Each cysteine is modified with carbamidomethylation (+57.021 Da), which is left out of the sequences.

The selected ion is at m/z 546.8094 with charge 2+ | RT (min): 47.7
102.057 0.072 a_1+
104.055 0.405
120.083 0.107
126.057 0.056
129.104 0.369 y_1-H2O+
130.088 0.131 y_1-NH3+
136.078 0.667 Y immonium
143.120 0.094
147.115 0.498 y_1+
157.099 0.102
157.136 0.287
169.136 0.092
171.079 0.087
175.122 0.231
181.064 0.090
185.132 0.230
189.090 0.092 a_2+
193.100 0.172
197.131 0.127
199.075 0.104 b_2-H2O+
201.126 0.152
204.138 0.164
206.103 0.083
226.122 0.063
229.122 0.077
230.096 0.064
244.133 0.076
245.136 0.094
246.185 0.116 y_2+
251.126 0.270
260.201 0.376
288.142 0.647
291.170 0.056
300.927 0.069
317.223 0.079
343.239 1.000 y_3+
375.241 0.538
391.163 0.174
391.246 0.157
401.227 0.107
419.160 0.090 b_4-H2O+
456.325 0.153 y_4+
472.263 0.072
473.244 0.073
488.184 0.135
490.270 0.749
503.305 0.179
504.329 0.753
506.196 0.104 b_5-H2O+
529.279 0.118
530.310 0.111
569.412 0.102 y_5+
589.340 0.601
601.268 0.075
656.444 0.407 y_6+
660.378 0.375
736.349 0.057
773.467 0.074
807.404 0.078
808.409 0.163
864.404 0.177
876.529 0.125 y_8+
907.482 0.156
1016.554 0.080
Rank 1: ESGYSLIPVK (0.99)
Protein match: SsrA-binding protein (smpB, A0A1D2LX10) | Organism: Brochothrix thermosphacta | Residues whose order the peaks leave open: E1-S2, G3-Y4

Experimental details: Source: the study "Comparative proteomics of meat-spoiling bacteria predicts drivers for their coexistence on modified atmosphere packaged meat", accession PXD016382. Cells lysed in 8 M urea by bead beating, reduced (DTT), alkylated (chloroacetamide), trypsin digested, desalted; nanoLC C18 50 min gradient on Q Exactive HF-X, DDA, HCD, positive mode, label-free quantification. The protein sample was treated with trypsin for digestion. The instrument was Q Exactive HF-X, and the fragmentation method was HCD.